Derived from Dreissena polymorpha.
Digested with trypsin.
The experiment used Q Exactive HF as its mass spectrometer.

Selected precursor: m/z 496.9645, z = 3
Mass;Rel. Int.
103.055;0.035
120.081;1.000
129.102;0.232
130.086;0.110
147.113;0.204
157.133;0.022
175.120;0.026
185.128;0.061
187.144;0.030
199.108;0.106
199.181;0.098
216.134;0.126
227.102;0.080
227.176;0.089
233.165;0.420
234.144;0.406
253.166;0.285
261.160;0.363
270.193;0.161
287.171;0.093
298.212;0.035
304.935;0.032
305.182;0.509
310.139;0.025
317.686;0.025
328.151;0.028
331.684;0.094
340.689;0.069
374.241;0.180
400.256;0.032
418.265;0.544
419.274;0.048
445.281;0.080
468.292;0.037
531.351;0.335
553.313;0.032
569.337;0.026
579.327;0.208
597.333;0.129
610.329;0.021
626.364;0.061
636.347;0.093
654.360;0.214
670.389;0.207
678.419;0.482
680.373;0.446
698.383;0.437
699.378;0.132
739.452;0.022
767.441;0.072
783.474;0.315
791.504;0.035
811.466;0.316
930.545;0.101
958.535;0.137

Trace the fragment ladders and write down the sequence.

Neutral mass 1487.872 Da (precursor m/z 496.9645, 3+).

Series: y; read from: C-terminus; start: water plus a proton (19.018):
y1 147.113: +128.095 = K
y2 234.144: +87.031 = S
y3 305.182: +71.038 = A
y4 418.265: +113.083 = L/I
y5 531.351: +113.086 = L/I
y6 678.419: +147.068 = F
y7 791.504: +113.085 = L/I
Delta (MH+ - last y): 697.37 = a gap that this step does not resolve

We read the b series from the N-terminus, starting from a proton (1.007):
b2 270.193: +269.186 = tentatively L/I + R, order unknown
b ion 597.333: +327.140 = a gap that this step does not resolve
b ion 698.383: +101.050 = T
b ion 811.466: +113.083 = L/I
b ion 958.535: +147.069 = F

These singly charged ions give only part of the sequence: {269.186}{327.140}TLFLLASK. I and L are not distinguished.

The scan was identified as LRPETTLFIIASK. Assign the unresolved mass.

269.186 Da is LR, whose residues add up to 269.185.
327.140 Da is PET, whose residues add up to 327.143.
Its calculated mass is 1487.871 Da, and the precursor gives 1487.872.

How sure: confident, 99%
Annotated peaks: imm(F) (120.081), y4 (418.265), y3 (305.182), y6 (678.419), b6-H2O (680.373), b6 (698.383), LF-CO internal (233.165), y2 (234.144), LF internal (261.160), y5 (531.351), b7 (811.466), a7 (783.474), b2-NH3 (253.166), y1-H2O (129.102), b5-H2O (579.327), a6 (670.389), y1 (147.113), LFI internal (374.241), b2 (270.193), b8 (958.535), b5 (597.333), y2-H2O (216.134), y1-NH3 (130.086), PE-CO internal (199.108), a8 (930.545), II-CO internal (199.181), y3-H2O (287.171), II internal (227.176), PE internal (227.102), FIIA internal (445.281), b6-H2O 2+ (340.689), IA internal (185.128), IIA internal (298.212), y7 (791.504), y4-H2O (400.256), y10-NH3 2+ (553.313), PET internal (328.151), a5 (569.337), b3-H2O 2+ (175.120), PET-H2O internal (310.139), IA-CO internal (157.133)